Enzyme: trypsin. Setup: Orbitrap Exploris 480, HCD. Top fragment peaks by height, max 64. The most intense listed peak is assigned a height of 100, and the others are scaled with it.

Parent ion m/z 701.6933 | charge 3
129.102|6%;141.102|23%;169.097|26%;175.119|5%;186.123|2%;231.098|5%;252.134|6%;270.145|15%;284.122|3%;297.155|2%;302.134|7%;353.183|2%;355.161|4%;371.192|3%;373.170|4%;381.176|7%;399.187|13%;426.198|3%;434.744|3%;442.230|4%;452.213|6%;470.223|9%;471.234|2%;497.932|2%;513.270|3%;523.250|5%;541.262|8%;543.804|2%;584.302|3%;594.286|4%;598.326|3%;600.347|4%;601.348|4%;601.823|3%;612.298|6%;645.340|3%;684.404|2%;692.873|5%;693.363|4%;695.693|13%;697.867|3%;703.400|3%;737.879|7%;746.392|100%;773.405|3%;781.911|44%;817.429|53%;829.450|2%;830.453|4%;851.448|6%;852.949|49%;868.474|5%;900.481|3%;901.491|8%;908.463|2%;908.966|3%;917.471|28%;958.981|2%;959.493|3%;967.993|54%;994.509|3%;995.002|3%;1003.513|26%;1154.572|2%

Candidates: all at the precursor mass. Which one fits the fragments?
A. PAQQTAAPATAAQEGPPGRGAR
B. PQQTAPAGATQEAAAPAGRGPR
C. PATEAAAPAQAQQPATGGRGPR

Result: C, PATEAAAPAQAQQPATGGRGPR. Count the b and y ions that match: 5 for A, 2 for B and 17 for C.

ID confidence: 0.99
Explained peaks: 175.119 (y_1), 868.474 (y_9), 434.744 (y_9^2+), 697.867 (y_14^2+), 746.392 (y_15^2+), 781.911 (y_16^2+), 817.429 (y_17^2+), 852.949 (y_18^2+), 917.471 (y_19^2+), 967.993 (y_20^2+), 1003.513 (y_21^2+), 169.097 (b_2), 270.145 (b_3), 399.187 (b_4), 470.223 (b_5), 541.262 (b_6), 612.298 (b_7), 851.448 (y_9-17), 737.879 (y_15-17^2+), 773.405 (y_16-17^2+), 958.981 (y_20-18^2+), 994.509 (y_21-18^2+), 995.002 (y_21-17^2+), 252.134 (b_3-18), 381.176 (b_4-18), 452.213 (b_5-18), 523.250 (b_6-18), 594.286 (b_7-18), 141.102 (a_2), 371.192 (a_4), 442.230 (a_5), 513.270 (a_6), 584.302 (a_7), 695.693 (prec-18^3+), 231.098 (int TE), 284.122 (int ATE-18), 297.155 (int PAQ), 302.134 (int ATE), 373.170 (int ATEA)